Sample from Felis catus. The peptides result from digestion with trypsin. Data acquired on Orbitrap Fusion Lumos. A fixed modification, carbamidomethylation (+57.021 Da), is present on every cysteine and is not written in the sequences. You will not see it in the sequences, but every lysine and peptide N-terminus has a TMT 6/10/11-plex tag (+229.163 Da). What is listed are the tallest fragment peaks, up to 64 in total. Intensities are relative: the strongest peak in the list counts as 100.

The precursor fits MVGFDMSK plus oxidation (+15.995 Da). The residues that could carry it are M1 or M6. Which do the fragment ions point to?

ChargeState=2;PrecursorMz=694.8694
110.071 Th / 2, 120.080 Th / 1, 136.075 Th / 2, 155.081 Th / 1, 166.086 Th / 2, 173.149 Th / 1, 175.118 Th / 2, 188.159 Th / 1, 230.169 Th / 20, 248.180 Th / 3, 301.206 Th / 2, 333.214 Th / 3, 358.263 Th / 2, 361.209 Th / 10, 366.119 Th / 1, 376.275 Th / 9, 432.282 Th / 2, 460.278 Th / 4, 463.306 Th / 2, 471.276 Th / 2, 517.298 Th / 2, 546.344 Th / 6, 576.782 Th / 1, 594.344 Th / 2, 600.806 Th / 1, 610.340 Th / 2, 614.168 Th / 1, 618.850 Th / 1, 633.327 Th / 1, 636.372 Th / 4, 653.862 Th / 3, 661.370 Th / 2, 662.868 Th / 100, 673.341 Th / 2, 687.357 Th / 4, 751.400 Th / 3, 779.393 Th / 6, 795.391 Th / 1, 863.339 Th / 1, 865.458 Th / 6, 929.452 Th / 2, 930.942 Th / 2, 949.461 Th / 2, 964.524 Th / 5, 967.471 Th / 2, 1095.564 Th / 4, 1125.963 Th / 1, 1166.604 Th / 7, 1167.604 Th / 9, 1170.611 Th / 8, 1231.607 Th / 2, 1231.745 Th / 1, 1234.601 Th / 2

Modification at M6 explains b1 at 361.209, b2 at 460.278 and b5 at 779.393; modification at M1 does not. The site is M6: MVGFDM[+15.9949]SK.

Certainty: 99%
Ions assigned:
mz,ion
120.080,imm. F
230.169,tag ion
333.214,a1
358.263,y1-H2O
361.209,b1
376.275,y1
432.282,a2
460.278,b2
463.306,y2
517.298,b3
546.344,y3-CH4SO
610.340,y3
661.370,y4-CH4SO
662.868,p-CH4SO 2+
751.400,a5
779.393,b5
865.458,y6-CH4SO
929.452,y6
949.461,b7-CH4SO
964.524,y7-CH4SO